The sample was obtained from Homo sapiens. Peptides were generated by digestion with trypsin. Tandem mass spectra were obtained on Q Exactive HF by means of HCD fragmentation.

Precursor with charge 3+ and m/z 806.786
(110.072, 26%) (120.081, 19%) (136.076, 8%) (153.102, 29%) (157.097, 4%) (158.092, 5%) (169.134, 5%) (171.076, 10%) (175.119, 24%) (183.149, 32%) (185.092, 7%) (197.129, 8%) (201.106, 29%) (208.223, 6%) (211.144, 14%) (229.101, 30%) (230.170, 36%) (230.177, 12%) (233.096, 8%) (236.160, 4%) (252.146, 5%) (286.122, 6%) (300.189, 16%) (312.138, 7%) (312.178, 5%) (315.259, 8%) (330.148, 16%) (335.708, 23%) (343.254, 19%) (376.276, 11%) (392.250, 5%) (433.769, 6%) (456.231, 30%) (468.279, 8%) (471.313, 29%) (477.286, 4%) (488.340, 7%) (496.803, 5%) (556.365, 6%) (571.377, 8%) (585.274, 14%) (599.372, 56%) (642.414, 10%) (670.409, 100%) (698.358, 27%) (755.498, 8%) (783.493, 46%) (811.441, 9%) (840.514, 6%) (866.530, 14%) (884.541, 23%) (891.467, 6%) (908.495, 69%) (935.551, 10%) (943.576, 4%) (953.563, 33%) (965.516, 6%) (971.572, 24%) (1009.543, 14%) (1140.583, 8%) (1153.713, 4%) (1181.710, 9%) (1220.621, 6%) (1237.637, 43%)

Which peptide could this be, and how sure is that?
[TMT6plex]-IQQALTSPLPMTPILEGSHR
Assignment confidence: 99%

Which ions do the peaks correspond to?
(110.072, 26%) [H immonium] (120.081, 19%) [unknown] (136.076, 8%) [unknown] (153.102, 29%) [unknown] (157.097, 4%) [int SP-CO] (158.092, 5%) [y1-NH3] (169.134, 5%) [unknown] (171.076, 10%) [unknown] (175.119, 24%) [y1] (183.149, 32%) [int PL-CO] (185.092, 7%) [int SP] (197.129, 8%) [unknown] (201.106, 29%) [int PM-CO] (208.223, 6%) [unknown] (211.144, 14%) [int PL] (229.101, 30%) [int PM] (230.170, 36%) [cleaved tag] (230.177, 12%) [unknown] (233.096, 8%) [int MT] (236.160, 4%) [unknown] (252.146, 5%) [unknown] (286.122, 6%) [unknown] (300.189, 16%) [unknown] (312.138, 7%) [int PMT-H2O] (312.178, 5%) [y2] (315.259, 8%) [a1] (330.148, 16%) [int PMT] (335.708, 23%) [unknown] (343.254, 19%) [b1] (376.276, 11%) [unknown] (392.250, 5%) [unknown] (433.769, 6%) [unknown] (456.231, 30%) [y4] (468.279, 8%) [unknown] (471.313, 29%) [b2] (477.286, 4%) [unknown] (488.340, 7%) [unknown] (496.803, 5%) [unknown] (556.365, 6%) [unknown] (571.377, 8%) [a3] (585.274, 14%) [y5] (599.372, 56%) [b3] (642.414, 10%) [a4] (670.409, 100%) [b4] (698.358, 27%) [y6] (755.498, 8%) [a5] (783.493, 46%) [b5] (811.441, 9%) [y7] (840.514, 6%) [unknown] (866.530, 14%) [b6-H2O] (884.541, 23%) [b6] (891.467, 6%) [y8-NH3] (908.495, 69%) [y8] (935.551, 10%) [unknown] (943.576, 4%) [a7] (953.563, 33%) [b7-H2O] (965.516, 6%) [y18-H2O++] (971.572, 24%) [b7] (1009.543, 14%) [y9] (1140.583, 8%) [y10] (1153.713, 4%) [a9] (1181.710, 9%) [b9] (1220.621, 6%) [unknown] (1237.637, 43%) [y11]

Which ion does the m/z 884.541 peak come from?
The peak at m/z 884.541 is the ion b6, which here means the first 6 residues (IQQALT), charge 1+.

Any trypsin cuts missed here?
Missed sites: 0.